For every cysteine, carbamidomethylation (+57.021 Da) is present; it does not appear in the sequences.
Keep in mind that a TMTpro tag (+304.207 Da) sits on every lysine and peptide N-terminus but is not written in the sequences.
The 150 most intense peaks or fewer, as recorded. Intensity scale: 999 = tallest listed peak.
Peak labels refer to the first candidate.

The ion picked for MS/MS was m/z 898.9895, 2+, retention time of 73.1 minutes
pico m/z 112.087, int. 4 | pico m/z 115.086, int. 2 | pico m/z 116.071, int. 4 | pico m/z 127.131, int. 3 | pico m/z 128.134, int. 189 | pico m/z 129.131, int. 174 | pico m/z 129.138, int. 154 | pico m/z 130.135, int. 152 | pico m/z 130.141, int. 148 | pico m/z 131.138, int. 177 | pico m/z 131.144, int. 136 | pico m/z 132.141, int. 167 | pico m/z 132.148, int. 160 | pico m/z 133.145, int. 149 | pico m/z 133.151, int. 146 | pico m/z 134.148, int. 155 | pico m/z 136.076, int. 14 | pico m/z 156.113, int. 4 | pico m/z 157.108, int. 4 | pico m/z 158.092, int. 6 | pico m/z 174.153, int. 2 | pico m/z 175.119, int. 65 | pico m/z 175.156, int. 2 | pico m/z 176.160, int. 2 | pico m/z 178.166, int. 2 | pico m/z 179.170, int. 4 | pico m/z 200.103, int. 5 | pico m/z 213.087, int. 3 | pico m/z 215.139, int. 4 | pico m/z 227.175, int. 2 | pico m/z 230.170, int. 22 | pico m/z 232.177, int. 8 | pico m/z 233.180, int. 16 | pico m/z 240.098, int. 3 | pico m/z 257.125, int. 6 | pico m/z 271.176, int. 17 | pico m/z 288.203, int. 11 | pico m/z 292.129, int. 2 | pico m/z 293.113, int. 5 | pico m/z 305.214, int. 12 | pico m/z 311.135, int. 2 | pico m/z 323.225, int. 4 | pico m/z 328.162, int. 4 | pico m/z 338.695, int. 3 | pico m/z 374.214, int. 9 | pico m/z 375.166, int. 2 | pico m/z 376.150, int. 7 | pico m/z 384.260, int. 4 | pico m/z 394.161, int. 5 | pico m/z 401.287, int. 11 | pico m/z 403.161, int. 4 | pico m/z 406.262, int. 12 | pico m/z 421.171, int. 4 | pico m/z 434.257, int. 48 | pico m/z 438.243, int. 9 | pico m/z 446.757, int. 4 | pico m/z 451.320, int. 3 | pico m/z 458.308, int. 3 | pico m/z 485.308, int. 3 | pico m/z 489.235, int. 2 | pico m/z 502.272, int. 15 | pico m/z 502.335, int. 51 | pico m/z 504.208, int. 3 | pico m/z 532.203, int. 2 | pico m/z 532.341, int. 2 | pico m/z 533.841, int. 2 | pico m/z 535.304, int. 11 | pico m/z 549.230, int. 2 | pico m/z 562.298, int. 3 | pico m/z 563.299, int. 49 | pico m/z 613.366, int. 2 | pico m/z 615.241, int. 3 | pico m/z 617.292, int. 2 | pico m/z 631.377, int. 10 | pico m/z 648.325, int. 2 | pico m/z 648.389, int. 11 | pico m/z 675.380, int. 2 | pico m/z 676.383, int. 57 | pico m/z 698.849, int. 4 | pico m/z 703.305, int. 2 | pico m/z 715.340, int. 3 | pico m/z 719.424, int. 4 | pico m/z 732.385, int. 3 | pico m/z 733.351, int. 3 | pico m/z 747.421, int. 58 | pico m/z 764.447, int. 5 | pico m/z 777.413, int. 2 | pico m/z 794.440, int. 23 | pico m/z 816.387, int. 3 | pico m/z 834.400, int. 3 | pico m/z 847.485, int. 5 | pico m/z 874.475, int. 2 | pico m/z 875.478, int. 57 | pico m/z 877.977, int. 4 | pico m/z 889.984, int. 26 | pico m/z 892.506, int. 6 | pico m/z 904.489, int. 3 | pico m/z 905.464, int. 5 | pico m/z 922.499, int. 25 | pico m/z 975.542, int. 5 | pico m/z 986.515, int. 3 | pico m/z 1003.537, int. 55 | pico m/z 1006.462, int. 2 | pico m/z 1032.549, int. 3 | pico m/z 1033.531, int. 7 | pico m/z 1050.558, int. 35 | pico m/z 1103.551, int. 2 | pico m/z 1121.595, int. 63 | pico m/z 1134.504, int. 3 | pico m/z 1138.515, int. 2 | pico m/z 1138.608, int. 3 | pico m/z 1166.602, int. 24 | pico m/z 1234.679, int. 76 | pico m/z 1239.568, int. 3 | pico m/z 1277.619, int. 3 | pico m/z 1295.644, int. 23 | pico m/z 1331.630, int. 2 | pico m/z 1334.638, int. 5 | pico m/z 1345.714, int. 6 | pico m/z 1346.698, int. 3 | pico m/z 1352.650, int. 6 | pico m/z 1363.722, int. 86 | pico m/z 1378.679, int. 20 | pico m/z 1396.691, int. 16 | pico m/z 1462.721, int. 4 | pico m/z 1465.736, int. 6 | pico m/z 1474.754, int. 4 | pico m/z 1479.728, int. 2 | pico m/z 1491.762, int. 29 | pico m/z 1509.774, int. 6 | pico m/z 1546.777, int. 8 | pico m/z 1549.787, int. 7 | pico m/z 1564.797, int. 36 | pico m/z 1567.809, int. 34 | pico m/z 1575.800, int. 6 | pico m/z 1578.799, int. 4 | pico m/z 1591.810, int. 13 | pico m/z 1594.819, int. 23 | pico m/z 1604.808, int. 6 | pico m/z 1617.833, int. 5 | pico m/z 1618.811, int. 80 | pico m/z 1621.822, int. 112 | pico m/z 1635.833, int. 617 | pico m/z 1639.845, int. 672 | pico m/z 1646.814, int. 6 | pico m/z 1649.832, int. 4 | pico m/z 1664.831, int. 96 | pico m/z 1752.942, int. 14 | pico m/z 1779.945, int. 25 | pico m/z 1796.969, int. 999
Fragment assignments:
1796.97: prec
128.13: tag reporter
131.14: tag reporter
129.13: tag reporter
132.14: tag reporter
132.15: tag reporter
134.15: tag reporter
129.14: tag reporter
130.14: tag reporter
133.15: tag reporter
130.14: tag reporter
133.15: tag reporter
131.14: tag reporter
1363.72: y11
1234.68: y10
175.12: y1
1121.60: y9
747.42: b4
676.38: b3
875.48: b5
1003.54: b6
502.34: y4
563.30: b2
434.26: b1
1050.56: y8
1491.76: b10-H2O
889.98: prec-H2O^2+
922.50: y7
1166.60: b7
794.44: y6
1295.64: b8
1378.68: b9-H2O
271.18: y2-NH3
1396.69: b9
136.08: imm(Y)
305.21: cleaved tag
406.26: a1
288.20: y2
401.29: y3
535.30: a2
648.39: a3
631.38: y5
376.15: int(YET-H2O)
1033.53: y8-NH3
1345.71: y11-H2O
158.09: y1-NH3
1509.77: b10
394.16: int(YET)
905.46: y7-NH3
975.54: a6
847.49: a5
112.09: imm(R-NH3)
719.42: a4
384.26: y3-NH3
421.17: int(QYE)
328.16: int(AQQ)
157.11: y1-H2O
403.16: int(QYE-H2O)
1032.55: y8-H2O
1138.61: a7
904.49: y7-H2O
1346.70: y11-NH3
986.52: b6-NH3
127.13: tag reporter
485.31: y4-NH3
549.23: int(QQYE)
777.41: y6-NH3
613.37: y5-H2O
Best candidate: EELAQQYETILR 0.99
Modifications: only the fixed ones
Formula: C73[13C]7H130N18[15N]2O26
Calculated monoisotopic mass: 1795.9641 Da
Intensity explained: 66%
Protein match: Synaptic vesicle glycoprotein 2A (Sv2a, Q02563)
Position in protein: 146-157
Organism: Rattus norvegicus
Stretches of unproven order: none

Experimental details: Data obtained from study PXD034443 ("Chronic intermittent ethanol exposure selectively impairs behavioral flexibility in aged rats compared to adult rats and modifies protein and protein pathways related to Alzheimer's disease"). Taxon: Rattus norvegicus. Conditions of this sample: material: hippocampus; time: aged (70 weeks old at start); tmt mix: ethanol gavage and water gavage rats; fraction: 18. The digesting enzyme was trypsin. Data acquired on Q Exactive HF.